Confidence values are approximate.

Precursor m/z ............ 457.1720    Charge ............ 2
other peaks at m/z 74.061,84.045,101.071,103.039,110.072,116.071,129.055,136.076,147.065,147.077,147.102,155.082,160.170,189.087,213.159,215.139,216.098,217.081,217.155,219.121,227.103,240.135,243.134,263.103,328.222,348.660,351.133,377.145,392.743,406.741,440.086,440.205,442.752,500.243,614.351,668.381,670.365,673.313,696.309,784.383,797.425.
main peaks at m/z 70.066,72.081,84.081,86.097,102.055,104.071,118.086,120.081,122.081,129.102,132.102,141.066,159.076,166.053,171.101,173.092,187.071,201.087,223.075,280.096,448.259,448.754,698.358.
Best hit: GEFDNAGGM(ox) (0.99)
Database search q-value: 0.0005
Organism: Homo sapiens
Measured neutral mass: 912.329 Da
Residues whose order the peaks leave open: G1-E2, F3-N5
Fragment matches: {"166.05": "y1", "223.08": "y2", "280.10": "y3", "351.13": "y4", "187.07": "b2", "216.10": "y3-CH4SO", "159.08": "a2", "377.15": "internal FDN", "84.05": "imm(E-H2O)", "102.06": "imm(E)", "120.08": "imm(F)"}

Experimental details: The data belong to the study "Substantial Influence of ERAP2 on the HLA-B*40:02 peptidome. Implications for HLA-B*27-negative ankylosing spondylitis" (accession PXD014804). Sample origin: Homo sapiens. Recorded for this sample: strain: HMy2.C1R transfected with HLA-B*40:02; material: B lymphoblastoid cells; extract: HLA class I-bound peptides (W6/32 immunoaffinity, acid elution). Peptides analyzed as is, no protease digest. Acquisition details: instrument Q Exactive, fragmentation HCD.